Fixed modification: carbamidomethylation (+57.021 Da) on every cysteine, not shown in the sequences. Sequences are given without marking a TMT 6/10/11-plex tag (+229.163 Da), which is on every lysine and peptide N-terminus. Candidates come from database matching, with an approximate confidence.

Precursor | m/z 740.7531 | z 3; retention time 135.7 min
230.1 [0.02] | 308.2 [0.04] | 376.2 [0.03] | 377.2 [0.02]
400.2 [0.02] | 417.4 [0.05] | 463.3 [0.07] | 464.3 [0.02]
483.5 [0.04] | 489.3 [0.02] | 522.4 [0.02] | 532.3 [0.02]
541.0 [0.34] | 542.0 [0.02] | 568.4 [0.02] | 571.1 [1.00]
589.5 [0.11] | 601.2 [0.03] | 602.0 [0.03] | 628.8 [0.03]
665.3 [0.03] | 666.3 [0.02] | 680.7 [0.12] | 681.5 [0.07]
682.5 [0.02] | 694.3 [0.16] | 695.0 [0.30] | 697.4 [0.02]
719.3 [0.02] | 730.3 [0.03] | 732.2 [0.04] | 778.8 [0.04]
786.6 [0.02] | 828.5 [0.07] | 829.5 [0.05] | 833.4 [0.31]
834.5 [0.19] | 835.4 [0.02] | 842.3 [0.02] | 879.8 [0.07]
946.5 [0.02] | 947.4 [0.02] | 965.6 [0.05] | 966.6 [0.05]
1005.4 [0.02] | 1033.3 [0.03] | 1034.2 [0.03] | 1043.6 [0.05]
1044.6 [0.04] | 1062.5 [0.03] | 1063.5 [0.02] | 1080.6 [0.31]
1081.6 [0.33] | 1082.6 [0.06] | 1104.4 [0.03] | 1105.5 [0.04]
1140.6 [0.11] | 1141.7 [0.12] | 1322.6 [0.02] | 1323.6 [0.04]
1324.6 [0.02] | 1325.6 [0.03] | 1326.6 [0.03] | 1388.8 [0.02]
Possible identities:
#1 PLQIFHDPPLPASDSK, firm, 99%
Modifications: only the fixed ones
Formula: C97[13C]8H164N22[15N]2O28
Theoretical neutral mass: 2219.2356 Da
Precursor mass error: +0.8 ppm
Bond coverage: 10 of 15
From protein: Mediator of RNA polymerase II transcription subunit 14 (MED14, O60244)
Location: 369-384
Species: Homo sapiens
Measured neutral mass: 2219.237 Da
Fragment matches:
230.1 [0.02] (?) | 308.2 [0.04] (?) | 376.2 [0.03] (y1+) | 377.2 [0.02] (?)
400.2 [0.02] (?) | 417.4 [0.05] (?) | 463.3 [0.07] (y2+) | 464.3 [0.02] (y2+ isotope)
483.5 [0.04] (?) | 489.3 [0.02] (?) | 522.4 [0.02] (?) | 532.3 [0.02] (?)
541.0 [0.34] (b7++) | 542.0 [0.02] (?) | 568.4 [0.02] (b3+) | 571.1 [1.00] (y9++)
589.5 [0.11] (b8++) | 601.2 [0.03] (?) | 602.0 [0.03] (?) | 628.8 [0.03] (?)
665.3 [0.03] (y4+) | 666.3 [0.02] (y4+ isotope) | 680.7 [0.12] (?) | 681.5 [0.07] (?)
682.5 [0.02] (?) | 694.3 [0.16] (b10++) | 695.0 [0.30] (?) | 697.4 [0.02] (?)
719.3 [0.02] (?) | 730.3 [0.03] (?) | 732.2 [0.04] (?) | 778.8 [0.04] (?)
786.6 [0.02] (?) | 828.5 [0.07] (b5+) | 829.5 [0.05] (?) | 833.4 [0.31] (y6+)
834.5 [0.19] (y6+ isotope) | 835.4 [0.02] (?) | 842.3 [0.02] (?) | 879.8 [0.07] (?)
946.5 [0.02] (y7+) | 947.4 [0.02] (?) | 965.6 [0.05] (b6+) | 966.6 [0.05] (?)
1005.4 [0.02] (?) | 1033.3 [0.03] (?) | 1034.2 [0.03] (?) | 1043.6 [0.05] (y8+)
1044.6 [0.04] (?) | 1062.5 [0.03] (b7-H2O+) | 1063.5 [0.02] (b7-H2O+ isotope) | 1080.6 [0.31] (b7+)
1081.6 [0.33] (?) | 1082.6 [0.06] (?) | 1104.4 [0.03] (?) | 1105.5 [0.04] (?)
1140.6 [0.11] (y9+) | 1141.7 [0.12] (?) | 1322.6 [0.02] (?) | 1323.6 [0.04] (?)
1324.6 [0.02] (?) | 1325.6 [0.03] (?) | 1326.6 [0.03] (?) | 1388.8 [0.02] (?)

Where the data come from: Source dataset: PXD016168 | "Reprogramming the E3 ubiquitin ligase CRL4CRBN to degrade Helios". The sample is from Homo sapiens. Recorded for this sample: run type: fraction series; strain: Jurkat; material: cells; health: T-cell acute lymphoblastic leukemia cell line; time: 4 hours; tmt channels: vehicle (DMSO) x3, ALV1 1 µM, ALV2 1 µM; fraction: 4. Enzyme used for proteolysis: trypsin. Fragment spectra were generated by CID and measured on Orbitrap Fusion Lumos. Fragment masses are of low resolution, good to about 0.5 m/z.